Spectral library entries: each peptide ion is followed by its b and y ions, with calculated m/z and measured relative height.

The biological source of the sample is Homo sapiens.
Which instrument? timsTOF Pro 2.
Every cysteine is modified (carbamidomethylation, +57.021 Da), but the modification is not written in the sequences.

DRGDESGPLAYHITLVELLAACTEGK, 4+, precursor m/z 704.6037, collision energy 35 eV
434.225 30 y4
499.731 48 b10^2+
546.274 8 y10^2+
594.255 28 y5
649.792 100 b12^2+
665.292 56 y6
706.334 8 b13^2+
717.280 28 b7
736.329 56 y7
756.857 95 b14^2+
813.400 8 b15^2+
849.413 45 y8
862.934 38 b16^2+
909.477 41 y16^2+
927.417 48 b9
927.455 58 b17^2+
962.498 10 y9
983.997 38 b18^2+
998.454 9 b10
1091.540 46 y10
1190.609 8 y11
1298.576 48 b12
1411.660 17 b13

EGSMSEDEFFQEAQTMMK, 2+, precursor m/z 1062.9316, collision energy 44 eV
278.153 76 y2
405.144 97 b4
409.194 15 y3
492.176 100 b5
510.241 55 y4
621.218 15 b6
638.300 69 y5
709.337 15 y6
736.245 15 b7
838.380 15 y7
966.438 42 y8
1113.507 83 y9
1159.425 93 b10
1260.575 49 y10
1416.526 42 b12
1504.645 15 y12
1633.687 23 y13

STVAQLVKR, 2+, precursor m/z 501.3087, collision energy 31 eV
288.155 12 b3
303.214 13 y2
359.193 5 b4
402.282 31 y3
515.366 41 y4
600.335 2 b6
643.425 30 y5
714.462 100 y6
813.531 18 y7

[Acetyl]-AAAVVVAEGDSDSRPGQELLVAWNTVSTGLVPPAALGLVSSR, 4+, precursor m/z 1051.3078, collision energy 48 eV
256.129 26 b3
355.198 48 b4
448.251 30 y4
454.266 62 b5
485.788 25 y10^2+
534.314 100 y11^2+
553.334 48 b6
583.848 29 y12^2+
618.357 13 y6
624.372 23 b7
802.478 34 y8
891.419 8 b18^2+
947.961 32 b19^2+
970.568 23 y10
1012.495 15 b11
1067.621 49 y11
1166.689 17 y12
1370.655 18 b14
1623.943 14 y17

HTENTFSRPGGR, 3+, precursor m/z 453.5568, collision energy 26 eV
289.162 10 y3
368.156 24 b3
386.215 37 y4
388.712 19 y7^2+
439.236 9 y8^2+
482.199 14 b4
487.228 14 b8^2+
496.257 60 y9^2+
542.316 9 y5
560.778 70 y10^2+
583.247 19 b5
611.302 100 y11^2+
629.348 19 y6
776.416 21 y7
877.464 3 y8
1127.523 10 b10

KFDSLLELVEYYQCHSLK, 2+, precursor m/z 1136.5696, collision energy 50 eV
484.288 100 y4
591.314 94 b5
644.318 34 y5
704.398 29 b6
772.377 37 y6
833.440 34 b7
935.440 29 y7
946.524 66 b8
1098.504 89 y8
1227.546 31 y9
1326.615 69 y10
1439.699 86 y11
1500.762 31 b12
1681.825 29 y13

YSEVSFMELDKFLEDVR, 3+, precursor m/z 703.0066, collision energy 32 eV
274.187 80 y2
380.145 11 b3
479.214 81 b4
567.811 26 y9^2+
632.333 34 y10^2+
697.853 34 y11^2+
771.387 10 y12^2+
778.409 24 y6
814.903 60 y13^2+
864.437 41 y14^2+
928.959 100 y15^2+
972.475 32 y16^2+
1021.531 33 y8
1134.615 21 y9
1263.658 26 y10

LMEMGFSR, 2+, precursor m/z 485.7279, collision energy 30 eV
374.174 16 b3
466.241 49 y4
597.281 100 y5
709.305 51 b6
726.324 17 y6
857.364 38 y7

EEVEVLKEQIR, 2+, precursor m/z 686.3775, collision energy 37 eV
259.092 33 b2
358.161 52 b3
416.262 11 y3
487.203 36 b4
545.304 50 y4
586.272 46 b5
673.399 51 y5
699.356 27 b6
786.483 67 y6
885.552 34 y7
1014.594 100 y8
1113.663 23 y9

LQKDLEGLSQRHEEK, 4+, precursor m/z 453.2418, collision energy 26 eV
276.155 28 y2
405.198 34 y3
449.256 14 b8^2+
457.228 44 y7^2+
513.770 43 y8^2+
542.257 32 y4
542.281 90 y9^2+
606.802 70 y10^2+
720.857 66 y12^2+
784.905 100 y13^2+
826.417 84 y6
913.449 16 y7
1026.533 33 y8
1212.597 56 y10

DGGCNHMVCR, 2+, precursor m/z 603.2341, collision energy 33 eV
230.077 83 b3
434.218 52 y3
565.258 100 y4
641.210 31 b6
702.317 87 y5
871.319 48 b8
1031.349 14 b9